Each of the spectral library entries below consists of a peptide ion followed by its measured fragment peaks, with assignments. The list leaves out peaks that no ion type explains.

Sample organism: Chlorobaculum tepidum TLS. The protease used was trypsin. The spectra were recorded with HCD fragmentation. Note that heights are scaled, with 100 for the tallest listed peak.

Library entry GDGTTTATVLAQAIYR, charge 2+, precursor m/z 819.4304
```
> 1307.731 29.4 y12;
> 1289.723 3.6 y12-H2O;
> 1206.683 61.7 y11;
> 1188.671 3.5 y11-H2O;
> 1105.636 60.3 y10;
> 1087.624 11.4 y10-H2O;
> 1034.599 100.0 y9;
> 933.552 46.2 y8;
> 834.483 80.1 y7;
> 786.363 3.8 b9-H2O;
> 721.399 51.5 y6;
> 650.363 14.4 y5;
> 586.245 4.5 b7-H2O;
> 522.304 10.7 y4;
> 515.208 5.4 b6-H2O;
> 451.266 8.3 y3;
> 414.162 9.5 b5-H2O;
> 384.224 8.0 internal LAQA;
> 338.182 13.3 y2;
> 331.125 7.3 b4;
> 321.156 7.5 y2-NH3;
> 313.187 6.4 internal LAQ;
> 313.114 12.1 b4-H2O;
> 274.102 4.0 internal DGT;
> 271.140 10.1 internal AQA;
> 256.092 4.9 internal DGT-H2O;
> 230.077 7.3 b3;
> 203.103 4.7 internal TT;
> 201.123 5.5 internal TV;
> 185.092 18.4 internal TT-H2O
```
Estimated probability: 0.99